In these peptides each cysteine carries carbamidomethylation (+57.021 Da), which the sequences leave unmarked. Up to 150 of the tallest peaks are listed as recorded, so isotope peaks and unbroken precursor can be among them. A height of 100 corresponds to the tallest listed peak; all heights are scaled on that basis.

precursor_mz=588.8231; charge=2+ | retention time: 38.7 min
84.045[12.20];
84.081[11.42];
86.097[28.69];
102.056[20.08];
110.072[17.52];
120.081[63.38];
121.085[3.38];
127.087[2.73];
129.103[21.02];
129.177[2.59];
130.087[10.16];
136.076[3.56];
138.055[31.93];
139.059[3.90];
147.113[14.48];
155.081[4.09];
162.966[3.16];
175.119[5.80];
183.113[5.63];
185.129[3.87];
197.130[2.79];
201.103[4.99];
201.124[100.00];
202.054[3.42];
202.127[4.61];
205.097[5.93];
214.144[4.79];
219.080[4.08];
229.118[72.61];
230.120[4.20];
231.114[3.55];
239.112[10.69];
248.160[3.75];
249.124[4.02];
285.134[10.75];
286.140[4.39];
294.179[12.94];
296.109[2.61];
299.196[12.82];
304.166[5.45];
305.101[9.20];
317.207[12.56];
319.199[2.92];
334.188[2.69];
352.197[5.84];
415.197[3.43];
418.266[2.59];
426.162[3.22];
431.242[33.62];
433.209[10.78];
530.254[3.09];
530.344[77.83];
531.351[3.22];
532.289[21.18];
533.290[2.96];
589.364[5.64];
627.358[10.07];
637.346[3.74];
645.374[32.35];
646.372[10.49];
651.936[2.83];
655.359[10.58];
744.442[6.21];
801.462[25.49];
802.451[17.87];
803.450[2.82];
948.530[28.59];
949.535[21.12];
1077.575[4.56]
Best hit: VEFGVLTHFK
Confidence: 99%
Alternatives: nothing close
PTMs: none; Elemental formula: C57H85N13O14; Calculated mass: 1175.6339 Da; Precursor mass error: -1.9 ppm; Backbone bonds with an ion: 9 of 9; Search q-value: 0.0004; Species: Sordaria macrospora; Neutral mass: 1175.632 Da
Marked peaks: 201.12 = a2; 229.12 = b2; 120.08 = immonium F; 431.24 = y3; 645.37 = y5; 86.10 = immonium L/I; 948.53 = y8; 801.46 = y7; 532.29 = y4; 949.54 = y8 13C; 129.10 = y1-H2O; 102.06 = immonium E; 110.07 = immonium H; 147.11 = y1; 294.18 = y2; 84.05 = immonium E-H2O; 84.08 = immonium K-NH3; 433.21 = b4; 285.13 = HF internal; 239.11 = TH internal; 646.37 = y5 13C; 130.09 = y1-NH3; 744.44 = y6; 205.10 = FG internal; 352.20 = LTH internal; 304.17 = FGV internal; 202.13 = a2 13C; 1077.58 = y9; 286.14 = HF internal 13C; 230.12 = b2 13C; 415.20 = b4-H2O; 121.09 = immonium F 13C; 533.29 = y4 13C; 334.19 = LTH-H2O internal

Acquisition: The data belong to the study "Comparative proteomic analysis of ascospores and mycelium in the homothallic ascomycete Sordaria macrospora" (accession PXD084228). Organism: Sordaria macrospora. The protease here was trypsin. Precursors were fragmented using HCD; instrument: Q Exactive HF.